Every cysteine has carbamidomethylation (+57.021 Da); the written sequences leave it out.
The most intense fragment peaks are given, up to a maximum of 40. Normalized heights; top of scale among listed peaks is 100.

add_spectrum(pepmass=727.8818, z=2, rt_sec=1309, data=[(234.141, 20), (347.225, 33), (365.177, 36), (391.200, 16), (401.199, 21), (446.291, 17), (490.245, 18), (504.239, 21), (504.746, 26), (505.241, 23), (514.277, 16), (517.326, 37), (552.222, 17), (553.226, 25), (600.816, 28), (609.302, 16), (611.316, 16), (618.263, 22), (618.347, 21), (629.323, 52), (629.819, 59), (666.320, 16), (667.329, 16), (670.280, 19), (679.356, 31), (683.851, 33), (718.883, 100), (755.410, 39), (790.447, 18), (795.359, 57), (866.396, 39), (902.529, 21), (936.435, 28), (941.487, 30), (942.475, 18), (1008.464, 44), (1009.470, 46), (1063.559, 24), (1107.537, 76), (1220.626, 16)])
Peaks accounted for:
b4 401.199
b5 514.277
y5 618.347
parent-H2O++ 718.883
y6 755.410
y7 941.487
Possible identities:
* EGLTLWHKSQQK (0.90)
Modifications: none
Molecular formula: C65H103N19O19
Precursor error: -12.9 ppm
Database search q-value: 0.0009
Order not shown by the fragments: E1-T4, K8-K12

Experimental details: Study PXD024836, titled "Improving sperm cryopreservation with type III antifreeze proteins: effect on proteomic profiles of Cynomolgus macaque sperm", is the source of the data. Sample details: organism: Macaca fascicularis; material: sperm. Digested with trypsin. Instrument of acquisition: timsTOF Pro.